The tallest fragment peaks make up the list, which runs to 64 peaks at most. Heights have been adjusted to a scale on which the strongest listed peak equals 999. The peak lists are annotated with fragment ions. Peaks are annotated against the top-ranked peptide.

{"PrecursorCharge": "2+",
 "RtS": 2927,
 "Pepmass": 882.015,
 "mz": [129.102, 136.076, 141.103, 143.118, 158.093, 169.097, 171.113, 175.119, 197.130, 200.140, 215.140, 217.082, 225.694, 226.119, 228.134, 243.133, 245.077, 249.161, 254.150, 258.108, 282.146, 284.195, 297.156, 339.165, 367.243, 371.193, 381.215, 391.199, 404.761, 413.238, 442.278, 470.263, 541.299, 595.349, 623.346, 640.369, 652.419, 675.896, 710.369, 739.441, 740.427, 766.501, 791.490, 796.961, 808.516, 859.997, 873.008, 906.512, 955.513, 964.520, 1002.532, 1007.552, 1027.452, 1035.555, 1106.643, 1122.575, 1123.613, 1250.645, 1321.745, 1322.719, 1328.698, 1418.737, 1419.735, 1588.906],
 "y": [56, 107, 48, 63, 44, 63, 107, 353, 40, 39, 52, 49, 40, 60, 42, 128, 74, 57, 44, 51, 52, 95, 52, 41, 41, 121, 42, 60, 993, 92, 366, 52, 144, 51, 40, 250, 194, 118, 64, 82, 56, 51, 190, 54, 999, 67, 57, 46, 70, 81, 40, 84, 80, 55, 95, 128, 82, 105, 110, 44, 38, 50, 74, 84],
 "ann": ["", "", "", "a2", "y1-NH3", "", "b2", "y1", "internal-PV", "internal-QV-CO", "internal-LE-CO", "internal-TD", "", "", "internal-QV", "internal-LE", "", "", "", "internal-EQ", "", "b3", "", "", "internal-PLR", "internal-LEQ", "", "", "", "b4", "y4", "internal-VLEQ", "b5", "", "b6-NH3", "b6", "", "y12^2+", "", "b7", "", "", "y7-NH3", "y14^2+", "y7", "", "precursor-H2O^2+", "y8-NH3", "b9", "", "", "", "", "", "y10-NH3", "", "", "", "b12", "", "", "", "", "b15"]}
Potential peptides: {"AVLEQVVTDPLRPVAR": "99%"}
Modifications: none; Formula: C78H135N23O23; Share of listed intensity explained: 57%; Bonds covered: 9 of 15; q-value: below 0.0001; Order not shown by the fragments: A1-V2, T8-D9, P10-R12, P13-A15

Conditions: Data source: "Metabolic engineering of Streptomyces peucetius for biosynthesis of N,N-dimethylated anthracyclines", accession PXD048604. The sample was sourced from Streptomyces peucetius subsp. caesius. Proteolytic enzyme: trypsin. Instrument: Q Exactive HF; fragmentation: HCD.